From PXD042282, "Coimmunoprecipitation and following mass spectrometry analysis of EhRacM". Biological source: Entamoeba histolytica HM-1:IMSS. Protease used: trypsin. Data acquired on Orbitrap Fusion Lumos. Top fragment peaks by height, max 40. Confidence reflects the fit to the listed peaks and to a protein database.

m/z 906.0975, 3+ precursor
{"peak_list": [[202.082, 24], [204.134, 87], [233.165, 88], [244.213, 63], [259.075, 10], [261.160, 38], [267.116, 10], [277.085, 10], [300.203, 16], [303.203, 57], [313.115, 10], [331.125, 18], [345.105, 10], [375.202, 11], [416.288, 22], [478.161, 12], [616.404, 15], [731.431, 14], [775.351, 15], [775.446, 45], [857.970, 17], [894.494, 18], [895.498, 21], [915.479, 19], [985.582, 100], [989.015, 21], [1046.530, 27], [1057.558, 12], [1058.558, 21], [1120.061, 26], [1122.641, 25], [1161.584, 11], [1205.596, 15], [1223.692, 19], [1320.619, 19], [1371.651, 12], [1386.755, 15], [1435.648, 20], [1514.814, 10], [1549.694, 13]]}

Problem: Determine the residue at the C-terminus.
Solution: Arginine, symbol R.

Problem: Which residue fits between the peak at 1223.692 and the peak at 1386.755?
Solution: The match is tyrosine (Y): gap 163.063, residue mass 163.063.

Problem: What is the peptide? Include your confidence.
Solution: NSEM[Oxidation]FDFDTVQYTHPIPVYLQR (0.99)

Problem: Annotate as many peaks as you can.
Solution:
mz,ion
202.082,b2
313.115,b3-H2O
331.125,b3
478.161,b4
775.446,y6
857.970,y14^2+
915.479,y15^2+
985.582,y8
989.015,y16^2+
1046.530,y17^2+
1120.061,y18^2+
1122.641,y9
1223.692,y10
1386.755,y11
1514.814,y12

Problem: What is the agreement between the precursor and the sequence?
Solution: The error is +2.5 ppm, given a calculated m/z of 906.0952.

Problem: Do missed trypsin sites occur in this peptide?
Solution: There are none.